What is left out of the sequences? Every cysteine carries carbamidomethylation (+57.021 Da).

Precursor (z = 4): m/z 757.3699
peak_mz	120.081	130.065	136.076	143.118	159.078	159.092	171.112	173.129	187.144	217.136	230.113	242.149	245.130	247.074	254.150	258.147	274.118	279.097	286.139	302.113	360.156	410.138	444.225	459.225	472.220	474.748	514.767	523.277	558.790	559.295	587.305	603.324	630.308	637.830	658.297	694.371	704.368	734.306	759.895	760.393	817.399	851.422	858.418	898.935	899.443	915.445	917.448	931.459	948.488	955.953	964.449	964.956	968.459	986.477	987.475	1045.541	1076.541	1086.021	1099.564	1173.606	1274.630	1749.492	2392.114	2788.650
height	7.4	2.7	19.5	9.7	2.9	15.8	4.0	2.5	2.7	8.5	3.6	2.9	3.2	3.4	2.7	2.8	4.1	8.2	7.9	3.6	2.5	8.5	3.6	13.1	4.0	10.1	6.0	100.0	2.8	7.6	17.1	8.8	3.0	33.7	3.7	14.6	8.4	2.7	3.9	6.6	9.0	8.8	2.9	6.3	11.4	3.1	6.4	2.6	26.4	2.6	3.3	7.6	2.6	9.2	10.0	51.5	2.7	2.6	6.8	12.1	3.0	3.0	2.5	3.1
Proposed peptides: {"AVDWWSLGALMYDMLTGAPPFTGENRK": "99%"}
Formula: C138H204N34O39S2
Bonds covered: 20 of 26
Protein: Ribosomal protein S6 kinase beta-1 (RPS6KB1, P23443)
Residues: 273-299
Stretches of unproven order: A1-V2, S6-L7, G23-K27
Peak assignments:
| m/z | ion |
|---|---|
| 523.277 | y9++ |
| 1045.541 | y9 |
| 637.830 | y12++ |
| 948.488 | y8 |
| 136.076 | immonium Y |
| 587.305 | y11++ |
| 159.092 | immonium W |
| 694.371 | y13++ |
| 1173.606 | y11 |
| 899.443 | y16++ M+1 |
| 474.748 | y8++ |
| 987.475 | b9 M+1 |
| 143.118 | a2 |
| 986.477 | b9 |
| 817.399 | y15++ |
| 603.324 | y5 |
| 851.422 | y7 |
| 217.136 | int LM-CO |
| 410.138 | int MYD |
| 704.368 | y6 |
| 279.097 | int YD |
| 286.139 | b3 |
| 120.081 | immonium F |
| 1099.564 | b10 |
| 760.393 | y14++ M+1 |
| 898.935 | y16++ |
| 514.767 | y9-NH3++ |
| 274.118 | int WS |
| 472.220 | b4 |
| 171.112 | b2 |
| 759.895 | y14++ |
| 658.297 | b5 |
| 302.113 | int DW |
| 230.113 | int TGA |
| 444.225 | a4 |
| 247.074 | int DM |
| 964.449 | y17++ |
| 245.130 | int LM |
| 915.445 | b8 |
| 1274.630 | y12 |
| 630.308 | a5 |
| 242.149 | int LGA |
| 159.078 | int TG |
| 858.418 | b7 |
| 558.790 | y10++ |
| 258.147 | a3 |
| 955.953 | y17-NH3++ |
| 968.459 | b9-H2O |
| 931.459 | y8-NH3 |
| 360.156 | int DML |

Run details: The analysed material came from Homo sapiens. For digestion, trypsin was used. These are HCD spectra.